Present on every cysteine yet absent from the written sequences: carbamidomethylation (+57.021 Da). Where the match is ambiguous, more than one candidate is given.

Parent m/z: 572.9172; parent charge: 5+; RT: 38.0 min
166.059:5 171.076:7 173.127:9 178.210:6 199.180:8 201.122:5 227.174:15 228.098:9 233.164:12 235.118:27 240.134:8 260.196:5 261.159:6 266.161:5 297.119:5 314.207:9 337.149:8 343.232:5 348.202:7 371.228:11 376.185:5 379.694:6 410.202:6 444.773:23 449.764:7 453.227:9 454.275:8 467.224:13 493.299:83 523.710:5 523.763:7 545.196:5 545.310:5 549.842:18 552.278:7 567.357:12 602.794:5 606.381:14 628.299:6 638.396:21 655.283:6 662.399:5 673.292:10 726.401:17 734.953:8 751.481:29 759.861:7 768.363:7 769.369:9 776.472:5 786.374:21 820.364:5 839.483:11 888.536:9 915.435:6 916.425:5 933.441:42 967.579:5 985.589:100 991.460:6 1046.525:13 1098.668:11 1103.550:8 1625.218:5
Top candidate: KHEYDLFIGTSTGSLLIPHLALGHIK (0.99)
Protein match: Patatin (Fjoh_2927, A5FFS8) | Precursor neutral mass: 2859.550 Da | Order not shown by the fragments: K1-H2, E3-D5, S11-T12, G13-L15, G23-H24, I25-K26
Marked peaks: 260.20 -> y2+; 454.28 -> y4+; 567.36 -> y5+; 638.40 -> y6+; 751.48 -> y7+; 888.54 -> y8+; 444.77 -> y8++; 985.59 -> y9+; 493.30 -> y9++; 1098.67 -> y10+; 549.84 -> y10++; 606.38 -> y11++; 734.95 -> y14++; 266.16 -> b2+; 673.29 -> b5+; 337.15 -> b5++; 786.37 -> b6+; 933.44 -> b7+; 467.22 -> b7++; 1046.53 -> b8+; 523.76 -> b8++; 1103.55 -> b9+; 552.28 -> b9++; 602.79 -> b10++; 776.47 -> y15-H2O++; 655.28 -> b5-H2O+; 768.36 -> b6-H2O+; 915.44 -> b7-H2O+; 916.43 -> b7-NH3+; 759.86 -> b14-H2O++; 173.13 -> SL-CO internal; 199.18 -> LL-CO internal; 201.12 -> SL internal; 227.17 -> LL internal; 233.16 -> LF-CO internal; 235.12 -> PH internal; 261.16 -> LF internal; 314.21 -> SLL internal; 348.20 -> IPH internal; 371.23 -> GSLL internal; 376.19 -> DLF internal; 545.20 -> HEYD internal

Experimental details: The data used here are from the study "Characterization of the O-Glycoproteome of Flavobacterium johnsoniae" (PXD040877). The sample was sourced from Flavobacterium johnsoniae UW101. Sample details: strain: UW101; material: soluble fraction; extract: SDS-PAGE gel bands, trypsin digest. Digestion of the proteins employed trypsin. The instrument in this experiment was Orbitrap Fusion Lumos.